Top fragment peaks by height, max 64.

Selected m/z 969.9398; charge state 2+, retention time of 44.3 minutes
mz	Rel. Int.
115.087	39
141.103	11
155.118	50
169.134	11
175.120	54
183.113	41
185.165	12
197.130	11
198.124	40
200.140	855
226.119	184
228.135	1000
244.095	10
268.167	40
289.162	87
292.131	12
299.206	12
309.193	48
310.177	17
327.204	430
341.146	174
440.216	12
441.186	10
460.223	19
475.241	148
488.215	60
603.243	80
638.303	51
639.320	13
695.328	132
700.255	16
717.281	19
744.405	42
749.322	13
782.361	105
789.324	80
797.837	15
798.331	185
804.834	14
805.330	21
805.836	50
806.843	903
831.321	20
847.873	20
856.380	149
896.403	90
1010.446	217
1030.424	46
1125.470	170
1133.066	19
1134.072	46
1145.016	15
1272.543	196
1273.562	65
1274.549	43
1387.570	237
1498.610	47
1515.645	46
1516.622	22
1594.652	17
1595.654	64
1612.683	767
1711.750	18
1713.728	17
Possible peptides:
  NIVPQDFDNNSGYWNR 0.99
PTMs: none
Calculated monoisotopic mass: 1937.8656 Da
Precursor error: -0.3 ppm
Intensity explained: 89%
Organism: Homo sapiens
Measured neutral mass: 1937.865 Da
Peak labels:
175.120 → y1
289.162 → y2
475.241 → y3
638.303 → y4
695.328 → y5
782.361 → y6
896.403 → y7
1010.446 → y8
1125.470 → y9
1272.543 → y10
1387.570 → y11
1612.683 → y13
806.843 → y13^2
1711.750 → y14
856.380 → y14^2
228.135 → b2
327.204 → b3
1498.610 → y12-NH3
1595.654 → y13-NH3
797.837 → y13-H2O^2
798.331 → y13-NH3^2
847.873 → y14-NH3^2
309.193 → b3-H2O
310.177 → b3-NH3
200.140 → a2
299.206 → a3
169.134 → internal-VP-CO
197.130 → internal-VP
198.124 → internal-PQ-CO
226.119 → internal-PQ
244.095 → internal-QD
341.146 → internal-PQD
440.216 → internal-VPQD
488.215 → internal-PQDF
603.243 → internal-PQDFD
717.281 → internal-PQDFDN

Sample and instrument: Sample source (organism): Homo sapiens. Method used for fragmentation: HCD.